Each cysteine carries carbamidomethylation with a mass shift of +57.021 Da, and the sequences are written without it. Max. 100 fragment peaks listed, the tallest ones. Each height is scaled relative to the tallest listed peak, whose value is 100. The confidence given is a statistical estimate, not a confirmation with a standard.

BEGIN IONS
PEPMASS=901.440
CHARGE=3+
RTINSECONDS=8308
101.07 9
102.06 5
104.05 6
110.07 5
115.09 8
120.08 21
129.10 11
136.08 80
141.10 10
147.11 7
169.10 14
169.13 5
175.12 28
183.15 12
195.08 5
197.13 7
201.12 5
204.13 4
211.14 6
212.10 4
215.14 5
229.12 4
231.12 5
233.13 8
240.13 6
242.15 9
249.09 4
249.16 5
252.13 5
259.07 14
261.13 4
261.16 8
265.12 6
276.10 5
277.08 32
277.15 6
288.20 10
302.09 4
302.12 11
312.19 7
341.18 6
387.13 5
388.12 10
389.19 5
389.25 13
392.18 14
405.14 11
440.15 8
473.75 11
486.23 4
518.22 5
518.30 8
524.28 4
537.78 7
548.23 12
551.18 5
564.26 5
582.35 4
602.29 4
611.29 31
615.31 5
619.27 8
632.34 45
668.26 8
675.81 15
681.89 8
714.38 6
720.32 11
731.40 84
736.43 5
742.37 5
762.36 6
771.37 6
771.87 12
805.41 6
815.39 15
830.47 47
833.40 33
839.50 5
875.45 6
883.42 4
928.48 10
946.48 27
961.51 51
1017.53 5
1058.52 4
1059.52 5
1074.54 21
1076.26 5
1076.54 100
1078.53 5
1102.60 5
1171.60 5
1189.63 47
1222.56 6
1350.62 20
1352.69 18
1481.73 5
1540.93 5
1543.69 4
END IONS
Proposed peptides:
* APATYDTLLQM[Oxidation]EYLDMVVNETLR | 99%
Mods: oxidation on M11
Calculated monoisotopic mass: 2701.2979 Da
Explained intensity: 73%
Backbone bonds with an ion: 20 of 22
Organism: Mus musculus
Measured neutral mass: 2701.298 Da
Labelled peaks: y1 at 175.12, y2 at 288.20, y3 at 389.25, y4 at 518.30, y5 at 632.34, y6 at 731.40, y7 at 830.47, y8 at 961.51, y9 at 1076.54, y10 at 1189.63, y11 at 1352.69, y12 at 1481.73, b2 at 169.10, b3 at 240.13, b4 at 341.18, b6 at 619.27, b7 at 720.32, b8 at 833.40, b9 at 946.48, b10 at 1074.54, b12 at 1350.62, y5-17 at 615.31, y6-17 at 714.38, y9-18 at 1058.52, y9-17 at 1059.52, y10-18 at 1171.60, b5-18 at 486.23, b8-18 at 815.39, b9-18 at 928.48, a2 at 141.10, a8 at 805.41, int. TL-18 at 197.13, int. LD-28 at 201.12, int. TL at 215.14, int. LD at 229.12, int. MV at 231.12, int. LQ at 242.15, int. M[Oxidation]E-28 at 249.09, int. YL-28 at 249.16, int. M[Oxidation]E-18 at 259.07, int. TY at 265.12, int. QM[Oxidation] at 276.10, int. M[Oxidation]E at 277.08, int. YL at 277.15, int. QM[Oxidation]E-18 at 387.13, int. LQM[Oxidation] at 389.19, int. YLD at 392.18, int. QM[Oxidation]E at 405.14, int. M[Oxidation]EY at 440.15, int. PATYD at 548.23, imm Q at 101.07, imm E at 102.06, imm M at 104.05, imm Y at 136.08

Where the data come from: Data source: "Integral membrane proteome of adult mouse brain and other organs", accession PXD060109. Derived from Mus musculus. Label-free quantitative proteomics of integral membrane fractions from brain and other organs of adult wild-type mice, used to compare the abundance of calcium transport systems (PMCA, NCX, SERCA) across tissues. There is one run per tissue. The sample: genotype: wild type; material: intestine; extract: integral membrane fraction (carbonate-extracted); time: adult. Enzyme used for proteolysis: trypsin.